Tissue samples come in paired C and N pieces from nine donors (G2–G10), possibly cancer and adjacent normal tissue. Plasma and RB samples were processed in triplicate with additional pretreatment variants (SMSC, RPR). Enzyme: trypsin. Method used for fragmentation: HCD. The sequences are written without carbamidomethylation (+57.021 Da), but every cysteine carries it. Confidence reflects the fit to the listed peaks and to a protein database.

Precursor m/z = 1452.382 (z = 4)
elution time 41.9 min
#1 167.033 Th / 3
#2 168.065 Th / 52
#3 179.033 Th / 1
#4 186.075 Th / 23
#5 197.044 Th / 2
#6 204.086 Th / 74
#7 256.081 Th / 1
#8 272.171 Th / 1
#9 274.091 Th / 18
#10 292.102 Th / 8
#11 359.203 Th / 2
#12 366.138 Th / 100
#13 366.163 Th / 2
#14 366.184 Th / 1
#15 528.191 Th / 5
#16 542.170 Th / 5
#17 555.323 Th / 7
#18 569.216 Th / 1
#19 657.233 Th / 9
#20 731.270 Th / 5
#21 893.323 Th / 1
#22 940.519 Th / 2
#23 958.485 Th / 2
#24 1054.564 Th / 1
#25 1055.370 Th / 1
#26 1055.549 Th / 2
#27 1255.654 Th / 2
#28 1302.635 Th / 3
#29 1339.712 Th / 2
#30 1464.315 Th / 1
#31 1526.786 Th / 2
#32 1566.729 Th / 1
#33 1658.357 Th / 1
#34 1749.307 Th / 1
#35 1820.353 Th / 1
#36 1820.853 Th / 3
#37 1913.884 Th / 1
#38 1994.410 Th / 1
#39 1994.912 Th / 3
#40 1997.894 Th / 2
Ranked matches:
- DAVAFTCEPEAQNTTYLWWVNGQSLPVSPR plus an N-glycan near 2368 Da; its composition is open, taking the precursor as the M+2 isotope peak (high, 90%)
Precursor neutral mass: 5805.499 Da
Assignments: 168.065 is HexNAc-2H2O, 186.075 is HexNAc-H2O, 204.086 is HexNAc, 272.171 is y2, 274.091 is NeuAc-H2O, 292.102 is NeuAc, 359.203 is y3, 366.138 is HexHexNAc, 366.163 is internal TTY, 528.191 is Hex2HexNAc, 555.323 is y5, 657.233 is HexHexNAcNeuAc, 940.519 is y9, 1054.564 is y10, 1339.712 is y12, 1820.353 is Y1++, 1820.853 is Y1++ isotope, 1994.912 is Y2+Fuc++